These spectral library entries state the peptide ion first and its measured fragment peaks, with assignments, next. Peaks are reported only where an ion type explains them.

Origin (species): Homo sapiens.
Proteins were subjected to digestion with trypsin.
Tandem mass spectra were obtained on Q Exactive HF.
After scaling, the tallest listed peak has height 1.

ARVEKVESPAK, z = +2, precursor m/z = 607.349
129.10/1.00 "y1-H2O"; 130.09/0.25 "y1-NH3"; 147.11/0.77 "y1"; 218.15/0.24 "y2"; 315.20/0.47 "y3";
402.23/0.33 "y4"; 456.26/0.28 "b4"; 584.35/0.26 "b5"; 812.46/0.38 "b7"; 881.48/0.22 "b8-H2O";
899.49/0.34 "b8"; 1067.59/0.25 "b10"
Conf.: almost certain, 99%

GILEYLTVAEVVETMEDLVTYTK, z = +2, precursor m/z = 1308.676
243.13/0.27 "internal LE"; 248.16/0.25 "y2"; 284.20/0.16 "b3"; 406.20/0.18 "internal LEY"; 411.22/0.17 "y3";
413.24/0.27 "b4"; 512.27/1.00 "y4"; 576.30/0.18 "b5"; 611.34/0.16 "y5"; 724.43/0.22 "y6";
839.45/0.15 "y7"; 1329.62/0.20 "y11"; 1428.68/0.49 "y12"; 1656.77/0.16 "y14"; 1727.82/0.41 "y15"
Conf.: almost certain, 98%